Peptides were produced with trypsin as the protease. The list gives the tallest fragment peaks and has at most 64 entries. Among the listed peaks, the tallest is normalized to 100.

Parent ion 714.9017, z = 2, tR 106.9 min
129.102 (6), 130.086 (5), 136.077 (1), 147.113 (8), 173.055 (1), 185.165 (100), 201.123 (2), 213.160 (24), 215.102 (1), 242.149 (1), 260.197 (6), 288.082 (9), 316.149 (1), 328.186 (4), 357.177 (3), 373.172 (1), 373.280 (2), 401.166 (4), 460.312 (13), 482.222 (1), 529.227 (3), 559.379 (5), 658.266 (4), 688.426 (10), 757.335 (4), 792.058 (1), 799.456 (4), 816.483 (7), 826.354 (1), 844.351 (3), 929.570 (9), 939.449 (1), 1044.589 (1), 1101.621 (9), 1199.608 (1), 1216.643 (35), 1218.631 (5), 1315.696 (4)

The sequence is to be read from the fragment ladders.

Precursor m/z = 714.9017, charge = 2+, neutral mass = 1427.789 Da.

Take water plus a proton (19.018) as the start and read the y series from the C-terminus:
y1 147.113: +128.095 = K
y2 260.197: +113.084 = L/I
y3 373.280: +113.083 = L/I
y4 460.312: +87.032 = S
y5 559.379: +99.067 = V
y6 688.426: +129.047 = E
y7 816.483: +128.057 = Q
y8 929.570: +113.087 = L/I
y9 1044.589: +115.019 = D
y10 1101.621: +57.032 = G
y11 1216.643: +115.022 = tentatively D
y12 1315.696: +99.053 = V
Interval from the last y ion to the full peptide (MH+): 113.10 = L/I

The b series goes from the N-terminus, and its starting value is a proton (1.007):
b2 213.160: +212.153 = a gap, perhaps L/I + V
b3 328.186: +115.026 = tentatively D

Partial sequence: LV{115.026}GDLQEVSLLK. Each L may be isoleucine.

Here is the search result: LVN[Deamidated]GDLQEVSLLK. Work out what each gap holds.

115.026 Da is N[Deamidated], whose residues add up to 115.027.
Total: 1427.787 Da calculated, 1427.789 Da from the precursor.

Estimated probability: 0.99
What each peak is:
y1-H2O	129.10
y1-NH3	130.09
y1	147.11
internal N[Deamidated]G	173.06
a2	185.17
internal SL	201.12
b2	213.16
internal VN[Deamidated]	215.10
internal LQ	242.15
y2	260.20
internal N[Deamidated]GD	288.08
internal EVS	316.15
b3	328.19
internal DLQ	357.18
y3	373.28
internal N[Deamidated]GDL	401.17
y4	460.31
b5-H2O	482.22
y5	559.38
y6	688.43
y7-NH3	799.46
y7	816.48
y8	929.57
y9	1044.59
y10	1101.62
y11-NH3	1199.61
y11	1216.64
y12	1315.70